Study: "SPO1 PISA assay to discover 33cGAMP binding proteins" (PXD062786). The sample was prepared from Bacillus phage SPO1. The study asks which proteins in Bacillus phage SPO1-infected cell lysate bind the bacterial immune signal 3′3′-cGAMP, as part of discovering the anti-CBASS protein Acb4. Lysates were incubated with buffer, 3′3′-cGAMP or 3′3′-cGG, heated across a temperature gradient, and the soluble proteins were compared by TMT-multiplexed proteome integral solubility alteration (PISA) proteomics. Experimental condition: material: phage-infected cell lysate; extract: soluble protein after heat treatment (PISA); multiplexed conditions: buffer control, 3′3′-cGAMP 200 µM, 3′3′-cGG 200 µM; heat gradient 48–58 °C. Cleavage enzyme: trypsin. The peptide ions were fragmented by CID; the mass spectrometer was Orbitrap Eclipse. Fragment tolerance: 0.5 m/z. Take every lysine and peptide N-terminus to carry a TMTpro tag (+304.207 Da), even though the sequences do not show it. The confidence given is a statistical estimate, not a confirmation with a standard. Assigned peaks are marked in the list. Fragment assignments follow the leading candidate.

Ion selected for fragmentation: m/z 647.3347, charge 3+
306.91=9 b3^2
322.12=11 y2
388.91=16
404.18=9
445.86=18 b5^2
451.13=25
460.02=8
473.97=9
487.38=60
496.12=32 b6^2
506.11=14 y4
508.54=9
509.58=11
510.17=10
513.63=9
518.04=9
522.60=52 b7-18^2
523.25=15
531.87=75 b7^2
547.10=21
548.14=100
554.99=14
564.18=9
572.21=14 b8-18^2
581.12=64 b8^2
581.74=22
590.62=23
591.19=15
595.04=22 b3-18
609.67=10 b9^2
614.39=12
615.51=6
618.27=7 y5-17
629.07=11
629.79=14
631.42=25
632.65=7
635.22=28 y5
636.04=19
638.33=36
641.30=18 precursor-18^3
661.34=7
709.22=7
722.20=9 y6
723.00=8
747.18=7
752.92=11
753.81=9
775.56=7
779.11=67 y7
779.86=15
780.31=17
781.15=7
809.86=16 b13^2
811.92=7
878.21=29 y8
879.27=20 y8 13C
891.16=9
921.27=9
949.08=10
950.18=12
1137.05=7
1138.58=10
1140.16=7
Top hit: HGNYNTAVGSEALFR
P(correct): 0.99
Modified residues: only the fixed ones
Elemental formula: C79[13C]7H131N23[15N]2O26
Monoisotopic mass: 1938.9873 Da
Error: -2.6 ppm
Share of listed intensity explained: 43%
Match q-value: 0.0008
From protein: Gp2.52 (2.52, B6V2M5)
Location: 233-247
Taxon: Bacillus phage
Observed mass: 1938.982 Da
Stretches of unproven order: H1-N3, Y4-N5, A12-L13, F14-R15